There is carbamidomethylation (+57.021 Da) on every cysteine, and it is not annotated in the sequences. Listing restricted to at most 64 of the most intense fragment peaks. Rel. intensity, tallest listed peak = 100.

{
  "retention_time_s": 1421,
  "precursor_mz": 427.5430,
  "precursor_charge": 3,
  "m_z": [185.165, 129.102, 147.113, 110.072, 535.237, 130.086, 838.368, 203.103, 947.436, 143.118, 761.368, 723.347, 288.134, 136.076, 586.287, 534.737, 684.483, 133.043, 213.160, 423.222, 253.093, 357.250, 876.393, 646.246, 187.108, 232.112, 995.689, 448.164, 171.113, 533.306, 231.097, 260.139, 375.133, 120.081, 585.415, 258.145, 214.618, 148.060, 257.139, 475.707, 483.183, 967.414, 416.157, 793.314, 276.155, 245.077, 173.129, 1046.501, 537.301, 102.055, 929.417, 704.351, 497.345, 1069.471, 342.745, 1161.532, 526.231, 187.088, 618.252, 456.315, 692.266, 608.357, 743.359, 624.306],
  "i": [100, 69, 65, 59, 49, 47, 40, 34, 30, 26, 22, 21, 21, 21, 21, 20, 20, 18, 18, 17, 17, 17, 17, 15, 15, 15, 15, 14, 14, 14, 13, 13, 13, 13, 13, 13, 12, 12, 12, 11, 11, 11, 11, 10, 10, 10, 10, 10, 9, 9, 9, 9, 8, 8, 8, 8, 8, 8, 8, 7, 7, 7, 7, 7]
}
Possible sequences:
1. LVTEDHYFEK [99%]
Calculated mass: 1279.6085 Da
Matched intensity: 54%
Bonds covered: 8 of 9
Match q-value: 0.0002
Protein: Quinate repressor protein (SMACR_01785, A0A8S9A5Q0)
Observed mass: 1279.607 Da
Order not fixed by the main ion series: L1-V2
Labelled peaks: y1 147.113, y2 276.155, y3 423.222, y4 586.287, y5 723.347, y6 838.368, y7 967.414, y8++ 534.737, b2 213.160, y1-H2O 129.102, y1-NH3 130.086, y2-H2O 258.145, a2 185.165, int. TE-CO 203.103, int. TE 231.097, int. ED 245.077, int. DH 253.093, int. DHY 416.157, int. TEDH 483.183, immonium E 102.055, immonium H 110.072, immonium F 120.081, immonium Y 136.076
Apparently also in the isolation window: TWCVDVADHENPHK, 4+, precursor 427.69. Ions: b2 288.134, b3 448.164, y5 624.306, y6 761.368, y7 876.393, y8 947.436, y9 1046.501, y10 1161.532

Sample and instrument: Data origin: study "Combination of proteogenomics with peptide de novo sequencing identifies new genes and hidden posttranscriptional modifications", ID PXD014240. Origin (species): Sordaria macrospora. Sample details: strain: R19027 (wild type); genotype: wild type; genome: PRJNA391581; material: mycelium; time: 7 days; medium: BMM liquid medium; method: trypsin digestion, pH 8. The protease used was trypsin.